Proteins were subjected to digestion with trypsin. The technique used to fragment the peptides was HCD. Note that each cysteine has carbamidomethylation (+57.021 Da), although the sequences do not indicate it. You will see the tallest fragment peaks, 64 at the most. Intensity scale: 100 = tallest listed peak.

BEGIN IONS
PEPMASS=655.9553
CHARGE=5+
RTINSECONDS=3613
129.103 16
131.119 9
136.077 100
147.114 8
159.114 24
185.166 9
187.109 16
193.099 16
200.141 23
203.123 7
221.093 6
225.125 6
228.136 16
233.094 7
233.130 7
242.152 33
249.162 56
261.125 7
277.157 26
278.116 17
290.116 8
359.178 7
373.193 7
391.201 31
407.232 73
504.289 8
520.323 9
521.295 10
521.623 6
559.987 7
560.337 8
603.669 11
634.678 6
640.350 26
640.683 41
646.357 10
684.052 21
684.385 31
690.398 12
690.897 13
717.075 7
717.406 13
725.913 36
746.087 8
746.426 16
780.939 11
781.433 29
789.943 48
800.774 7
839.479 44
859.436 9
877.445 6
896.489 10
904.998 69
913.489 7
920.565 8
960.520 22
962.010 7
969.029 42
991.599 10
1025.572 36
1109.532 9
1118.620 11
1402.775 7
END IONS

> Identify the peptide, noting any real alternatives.
IYNLGTGTGYSVLQMVQAMEKASGKKIPYK
Confidence in the match: 0.99
Could also be: none

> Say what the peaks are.
129.103 = y(1)-18, 136.077 = Y immonium, 147.114 = y(1), 159.114 = SV-28 internal, 187.109 = SV internal, 193.099 = GY-28 internal, 200.141 = KA internal, 221.093 = GY internal, 228.136 = NL internal, 233.130 = PY-28 internal, 242.152 = LQ internal, 249.162 = a(2), 261.125 = PY internal, 277.157 = b(2), 278.116 = YN internal, 359.178 = QMV internal, 373.193 = b(3)-18, 391.201 = b(3), 407.232 = y(3), 504.289 = b(4), 520.323 = y(4), 559.987 = y(15)^3, 603.669 = y(16)^3, 646.357 = y(17)^3, 684.052 = y(18)^3, 684.385 = y(18)^3 13C, 690.398 = y(12)^2, 690.897 = y(12)^2 13C, 717.075 = y(19)^3, 717.406 = y(13)-17^2, 725.913 = y(13)^2, 746.087 = y(20)^3, 746.426 = y(20)^3 13C, 780.939 = y(14)-18^2, 781.433 = y(14)-17^2, 789.943 = y(14)^2, 839.479 = y(15)^2, 859.436 = b(9)-18, 877.445 = b(9), 896.489 = y(16)-17^2, 904.998 = y(16)^2, 920.565 = y(8), 960.520 = y(17)-17^2, 969.029 = y(17)^2, 991.599 = y(9), 1025.572 = y(18)^2, 1109.532 = b(11)-18, 1118.620 = y(20)^2

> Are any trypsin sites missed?
Yes: after K21, K25 and K26 (3 in all).

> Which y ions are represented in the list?
y1, y3, y4, y8, y9, y12, y13, y14, y15, y16, y17, y18, y19 and y20.